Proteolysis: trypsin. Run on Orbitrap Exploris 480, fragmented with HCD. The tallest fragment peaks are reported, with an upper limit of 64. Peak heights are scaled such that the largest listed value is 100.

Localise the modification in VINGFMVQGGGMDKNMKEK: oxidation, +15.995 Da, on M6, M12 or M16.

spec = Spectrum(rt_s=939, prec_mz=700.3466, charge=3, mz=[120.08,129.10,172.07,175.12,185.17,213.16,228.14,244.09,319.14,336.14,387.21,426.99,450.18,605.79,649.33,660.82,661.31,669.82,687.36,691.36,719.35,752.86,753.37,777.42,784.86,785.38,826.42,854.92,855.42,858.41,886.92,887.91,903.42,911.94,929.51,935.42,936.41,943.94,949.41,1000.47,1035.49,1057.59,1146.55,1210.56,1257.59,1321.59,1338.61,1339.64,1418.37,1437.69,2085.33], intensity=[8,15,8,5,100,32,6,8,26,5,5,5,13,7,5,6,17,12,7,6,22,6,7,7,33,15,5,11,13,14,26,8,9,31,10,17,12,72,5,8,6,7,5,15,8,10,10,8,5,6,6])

The peptide is VINGFMVQGGGM(+15.99)DKNMKEK; the site is M12. With the modification on M12 there is a fit to y5+ at 649.33 and y6+ at 777.42; with it on M16 there is not. Localization to M12 is in line with y12++ at 669.82, y13++ at 719.35 and y11+ at 1210.56; localization to M6 is not.

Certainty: 95%
Peak labels:
mz,ion
120.08,F immonium
129.10,y1-H2O+
172.07,int. NG
185.17,a2+
213.16,b2+
228.14,int. IN
319.14,int. NGF
336.14,int. GFM
450.18,int. NGFM
605.79,y11++
649.33,y5+
660.82,y12-H2O++
661.31,y12-NH3++
669.82,y12++
719.35,y13++
777.42,y6+
784.86,y14++
854.92,y16-CH4SO++
855.42,y16-CH4SO++ iso1
858.41,y15++
886.92,y16++
903.42,b17-H2O++
911.94,y17-CH4SO++
935.42,y17-NH3++
943.94,y17++
1000.47,y18++
1210.56,y11+
1321.59,y12-NH3+
1338.61,y12+
1437.69,y13+